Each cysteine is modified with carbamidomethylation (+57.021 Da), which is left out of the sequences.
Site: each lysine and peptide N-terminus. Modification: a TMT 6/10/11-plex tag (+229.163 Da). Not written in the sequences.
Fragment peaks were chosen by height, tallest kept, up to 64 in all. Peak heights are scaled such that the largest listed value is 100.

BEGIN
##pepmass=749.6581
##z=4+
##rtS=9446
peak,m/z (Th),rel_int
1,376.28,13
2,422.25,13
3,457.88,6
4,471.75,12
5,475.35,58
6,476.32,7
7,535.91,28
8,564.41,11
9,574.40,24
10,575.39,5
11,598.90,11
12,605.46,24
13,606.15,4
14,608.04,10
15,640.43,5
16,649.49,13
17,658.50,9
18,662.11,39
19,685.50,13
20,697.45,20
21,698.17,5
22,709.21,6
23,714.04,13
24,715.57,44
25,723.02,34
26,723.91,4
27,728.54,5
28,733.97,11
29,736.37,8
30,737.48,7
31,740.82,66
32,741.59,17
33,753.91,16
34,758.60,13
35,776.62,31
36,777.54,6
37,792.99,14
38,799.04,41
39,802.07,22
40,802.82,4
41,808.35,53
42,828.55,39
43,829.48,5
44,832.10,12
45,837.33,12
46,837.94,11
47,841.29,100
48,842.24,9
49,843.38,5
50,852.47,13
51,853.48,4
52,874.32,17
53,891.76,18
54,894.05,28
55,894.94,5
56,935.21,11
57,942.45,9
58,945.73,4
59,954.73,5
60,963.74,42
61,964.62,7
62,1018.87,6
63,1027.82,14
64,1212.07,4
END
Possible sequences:
#1 MHVMDVQGSTEASAIKDYVVK | 99%
Formula: C123[13C]12H222N29[15N]3O39S2
Mass error: -3.1 ppm
Explained intensity: 83%
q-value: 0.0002
Protein match: Protein disulfide-isomerase A4 (Pdia4, P38659)
Protein's organism: Rattus norvegicus
Fragment annotation: y(1) 376.28; b(5)++ 422.25; b(6)++ 471.75; y(2) 475.35; y(2) 13C 476.32; b(7)++ 535.91; b(8)++ 564.41; y(3) 574.40; y(3) 13C 575.39; y(6)++ 605.46; b(9)++ 608.04; b(10)-H2O++ 649.49; b(10)++ 658.50; y(7)++ 662.11; y(15)+++ 685.50; y(8)++ 697.45; b(11)-H2O++ 714.04; b(16)+++ 715.57; b(11)++ 723.02; b(4) 728.54; y(9)++ 740.82; b(17)+++ 753.91; b(12)++ 758.60; y(10)++ 776.62; b(13)-H2O++ 792.99; b(13)++ 802.07; b(18)+++ 808.35; b(14)-H2O++ 828.55; y(11)-H2O++ 832.10; b(14)++ 837.33; y(11)++ or b(19)+++ 841.29; y(5) 852.47; y(5) 13C 853.48; b(20)+++ 874.32; y(12)++ 891.76; b(15)++ 894.05; y(13)++ 935.21; b(6) 942.45; y(14)-H2O++ 954.73; y(14)++ 963.74; y(15)++ 1027.82

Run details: Source species: Rattus norvegicus. Sample conditions: strain: Han Wistar (RjHan:WI); time: 12 weeks on diet; diet: CDAA and CSAA animals mixed in one TMT plex. Digested with trypsin. MS2 spectra: CID, acquired on Orbitrap Fusion Lumos. Low-resolution MS/MS; allow 0.5 m/z on fragment masses.